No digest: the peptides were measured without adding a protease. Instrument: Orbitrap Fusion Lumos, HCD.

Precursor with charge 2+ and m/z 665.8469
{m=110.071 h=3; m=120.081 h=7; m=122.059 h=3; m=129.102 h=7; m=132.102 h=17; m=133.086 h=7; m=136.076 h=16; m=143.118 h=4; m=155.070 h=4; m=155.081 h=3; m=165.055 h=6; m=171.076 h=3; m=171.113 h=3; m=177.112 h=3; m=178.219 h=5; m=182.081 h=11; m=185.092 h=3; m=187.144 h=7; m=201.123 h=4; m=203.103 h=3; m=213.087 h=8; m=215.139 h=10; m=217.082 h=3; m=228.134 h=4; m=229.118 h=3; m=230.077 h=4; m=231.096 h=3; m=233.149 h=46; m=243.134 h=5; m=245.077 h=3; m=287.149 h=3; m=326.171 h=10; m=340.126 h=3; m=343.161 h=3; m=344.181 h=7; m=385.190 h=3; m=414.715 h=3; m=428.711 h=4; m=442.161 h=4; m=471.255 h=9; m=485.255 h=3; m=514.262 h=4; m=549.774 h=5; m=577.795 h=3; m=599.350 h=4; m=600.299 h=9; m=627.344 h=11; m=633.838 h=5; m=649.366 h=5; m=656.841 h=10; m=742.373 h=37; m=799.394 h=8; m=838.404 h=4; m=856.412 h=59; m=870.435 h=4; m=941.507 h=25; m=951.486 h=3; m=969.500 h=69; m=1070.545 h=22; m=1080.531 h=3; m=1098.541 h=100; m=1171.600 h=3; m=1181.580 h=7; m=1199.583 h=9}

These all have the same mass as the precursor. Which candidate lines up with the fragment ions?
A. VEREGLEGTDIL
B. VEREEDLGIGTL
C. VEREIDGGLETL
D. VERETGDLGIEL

C, which is VEREIDGGLETL. Matches among the b and y ions: 6 for A, 8 for B, 15 for C and 6 for D.

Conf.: firm, 99%
Ions assigned:
m/z 1098.541: b(10)
m/z 969.500: b(9)
m/z 856.412: b(8)
m/z 233.149: y(2)
m/z 742.373: b(6)
m/z 941.507: a(9)
m/z 1070.545: a(10)
m/z 132.102: y(1)
m/z 627.344: b(5)
m/z 656.841: prec-H2O 2+
m/z 215.139: y(2)-H2O
m/z 1199.583: b(11)
m/z 600.299: b(11) 2+
m/z 213.087: int. ET-H2O
m/z 799.394: b(7)
m/z 1181.580: b(11)-H2O
m/z 344.181: y(3)-H2O
m/z 243.134: int. EI
m/z 549.774: b(10) 2+
m/z 514.262: b(4)
m/z 230.077: int. DGG
m/z 599.350: a(5)
m/z 228.134: int. GGL
m/z 143.118: int. GL-CO
m/z 428.711: b(8) 2+
m/z 201.123: a(2)
m/z 838.404: b(8)-H2O
m/z 1080.531: b(10)-H2O
m/z 1171.600: a(11)
m/z 171.113: int. GL
m/z 485.255: b(9) 2+
m/z 343.161: int. IDGG
m/z 231.096: int. ET
m/z 203.103: int. ET-CO
m/z 951.486: b(9)-H2O
m/z 229.118: b(2)